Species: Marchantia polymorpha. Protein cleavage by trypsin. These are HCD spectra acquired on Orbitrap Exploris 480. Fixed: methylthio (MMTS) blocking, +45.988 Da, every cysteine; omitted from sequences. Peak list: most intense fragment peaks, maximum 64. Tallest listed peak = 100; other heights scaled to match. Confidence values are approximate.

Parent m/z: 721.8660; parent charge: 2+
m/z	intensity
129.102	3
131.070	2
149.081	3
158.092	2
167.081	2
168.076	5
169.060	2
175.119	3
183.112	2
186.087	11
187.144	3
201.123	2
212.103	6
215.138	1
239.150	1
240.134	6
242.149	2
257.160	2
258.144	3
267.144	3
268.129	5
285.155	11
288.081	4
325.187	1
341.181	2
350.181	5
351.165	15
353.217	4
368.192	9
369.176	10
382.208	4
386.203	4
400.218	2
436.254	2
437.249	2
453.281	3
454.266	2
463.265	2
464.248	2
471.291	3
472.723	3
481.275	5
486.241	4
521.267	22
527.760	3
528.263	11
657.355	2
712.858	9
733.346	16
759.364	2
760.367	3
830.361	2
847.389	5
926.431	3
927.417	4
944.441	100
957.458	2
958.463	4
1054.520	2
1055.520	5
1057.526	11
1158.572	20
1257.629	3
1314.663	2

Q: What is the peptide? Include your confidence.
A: QGVTLPNPDGTSTR
Reliability: 99%

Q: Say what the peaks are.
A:
* 158.092 = a2
* 168.076 = b2-H2O
* 169.060 = b2-NH3
* 175.119 = y1
* 183.112 = internal VT-H2O
* 186.087 = b2
* 187.144 = internal TL-CO
* 201.123 = internal VT
* 212.103 = internal PN
* 215.138 = internal TL
* 240.134 = internal GVT-H2O
* 257.160 = a3
* 258.144 = internal GVT
* 267.144 = b3-H2O
* 268.129 = b3-NH3
* 285.155 = b3
* 325.187 = internal LPN
* 368.192 = b4-H2O
* 369.176 = b4-NH3
* 386.203 = b4
* 464.248 = y4
* 472.723 = y9++
* 481.275 = b5-H2O
* 521.267 = y5
* 712.858 = prec-H2O++
* 733.346 = y7
* 830.361 = y8-NH3
* 847.389 = y8
* 926.431 = y9-H2O
* 927.417 = y9-NH3
* 944.441 = y9
* 1057.526 = y10
* 1158.572 = y11
* 1314.663 = y13

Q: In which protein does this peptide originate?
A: CASP-like protein (AXG93_3786s1070, A0A176VZH5), residues 245 to 258 (not unique: other genes encoding it, 1).